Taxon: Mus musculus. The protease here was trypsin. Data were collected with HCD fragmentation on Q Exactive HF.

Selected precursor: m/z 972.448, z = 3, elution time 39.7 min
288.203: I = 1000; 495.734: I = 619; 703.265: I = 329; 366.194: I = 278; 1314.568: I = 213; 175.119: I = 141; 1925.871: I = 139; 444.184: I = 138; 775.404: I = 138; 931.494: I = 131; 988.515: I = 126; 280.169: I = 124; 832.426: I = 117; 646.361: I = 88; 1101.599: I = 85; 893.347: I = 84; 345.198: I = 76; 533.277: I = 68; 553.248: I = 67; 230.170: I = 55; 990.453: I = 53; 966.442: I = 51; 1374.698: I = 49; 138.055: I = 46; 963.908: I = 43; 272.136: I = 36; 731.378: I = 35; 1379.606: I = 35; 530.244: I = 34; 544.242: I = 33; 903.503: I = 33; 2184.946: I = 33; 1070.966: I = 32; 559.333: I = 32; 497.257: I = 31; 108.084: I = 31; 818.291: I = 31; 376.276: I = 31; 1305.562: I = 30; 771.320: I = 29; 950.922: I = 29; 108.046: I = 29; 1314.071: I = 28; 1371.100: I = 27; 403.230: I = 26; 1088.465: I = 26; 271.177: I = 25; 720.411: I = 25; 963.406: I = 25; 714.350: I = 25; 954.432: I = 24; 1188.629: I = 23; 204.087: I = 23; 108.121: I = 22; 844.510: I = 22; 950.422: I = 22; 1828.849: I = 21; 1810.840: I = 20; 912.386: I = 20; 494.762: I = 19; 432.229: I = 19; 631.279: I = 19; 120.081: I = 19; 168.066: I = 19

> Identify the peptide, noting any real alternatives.
[TMT6plex]-DSTIEGVGISGEFC[Carbamidomethyl]EN[Deamidated]SGDGDRDIR
Confidence: 99%

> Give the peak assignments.
m/z 175.12: y1+
m/z 288.20: y2+
m/z 403.23: y3+
m/z 559.33: y4+
m/z 280.17: y4++
m/z 731.38: y6+
m/z 366.19: y6++
m/z 990.45: y9+
m/z 495.73: y9++
m/z 553.25: y10++
m/z 771.32: y13++
m/z 1070.97: y20++
m/z 345.20: b1+
m/z 432.23: b2+
m/z 533.28: b3+
m/z 646.36: b4+
m/z 775.40: b5+
m/z 832.43: b6+
m/z 931.49: b7+
m/z 988.52: b8+
m/z 1101.60: b9+
m/z 1188.63: b10+
m/z 1374.70: b12+
m/z 1810.84: b15+
m/z 1925.87: b16+
m/z 2184.95: b19+
m/z 1314.57: b23++
m/z 1371.10: b24++
m/z 271.18: y2-NH3+
m/z 714.35: y6-NH3+
m/z 1088.47: y10-NH3+
m/z 544.24: y10-H2O++
m/z 1305.56: b23-H2O++
m/z 903.50: a7+
m/z 966.44: p-H2O+++
m/z 272.14: internal-DR
m/z 444.18: internal-DGDR
m/z 120.08: immonium F
m/z 230.17: intact tag

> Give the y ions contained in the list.
y1, y2, y3, y4, y6, y9, y10, y13 and y20.

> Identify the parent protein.
Complement component C8 alpha chain (C8a, Q8K182), residues 386 to 410.

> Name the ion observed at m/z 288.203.
The ion y2+ accounts for m/z 288.203: the last 2 residues (IR), charge 1+.

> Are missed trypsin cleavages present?
The sequence shows 1: after R22.